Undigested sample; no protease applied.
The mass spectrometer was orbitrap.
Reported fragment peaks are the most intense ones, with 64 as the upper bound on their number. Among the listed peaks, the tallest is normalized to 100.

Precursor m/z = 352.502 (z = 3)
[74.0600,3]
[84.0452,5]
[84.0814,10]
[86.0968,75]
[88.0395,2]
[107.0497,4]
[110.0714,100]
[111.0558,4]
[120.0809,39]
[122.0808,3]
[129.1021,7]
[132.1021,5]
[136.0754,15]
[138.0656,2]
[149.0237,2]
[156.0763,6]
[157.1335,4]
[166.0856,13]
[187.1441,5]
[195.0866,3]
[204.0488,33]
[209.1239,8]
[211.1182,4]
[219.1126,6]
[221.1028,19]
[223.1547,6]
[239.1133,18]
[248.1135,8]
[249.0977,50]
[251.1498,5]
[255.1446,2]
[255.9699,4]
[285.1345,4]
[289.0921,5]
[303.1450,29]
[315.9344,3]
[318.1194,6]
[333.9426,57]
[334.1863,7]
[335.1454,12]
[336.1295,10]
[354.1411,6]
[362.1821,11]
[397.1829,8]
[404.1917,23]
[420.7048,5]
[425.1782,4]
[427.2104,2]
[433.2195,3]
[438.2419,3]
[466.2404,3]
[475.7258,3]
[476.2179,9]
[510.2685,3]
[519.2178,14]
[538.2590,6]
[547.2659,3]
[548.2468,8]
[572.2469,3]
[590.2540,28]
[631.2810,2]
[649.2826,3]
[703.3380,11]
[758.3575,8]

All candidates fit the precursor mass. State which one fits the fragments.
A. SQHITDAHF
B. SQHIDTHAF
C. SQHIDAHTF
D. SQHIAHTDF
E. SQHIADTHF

E, sequence SQHIADTHF.

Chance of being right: 99%
Annotated peaks: 166.0856 -> y1, 303.1450 -> y2, 404.1917 -> y3, 519.2178 -> y4, 590.2540 -> y5, 703.3380 -> y6, 420.7048 -> y7^2, 466.2404 -> b4, 285.1345 -> y2-18, 572.2469 -> y5-18, 475.7258 -> y8-18^2, 476.2179 -> y8-17^2, 335.1454 -> b3-18, 336.1295 -> b3-17, 438.2419 -> a4, 211.1182 -> int TH-28, 221.1028 -> int TH-18, 223.1547 -> int HI-28, 239.1133 -> int TH, 251.1498 -> int HI, 354.1411 -> int DTH, 425.1782 -> int ADTH, 74.0600 -> T immonium, 84.0452 -> Q-17 immonium, 86.0968 -> L/I immonium, 88.0395 -> D immonium, 110.0714 -> H immonium, 120.0809 -> F immonium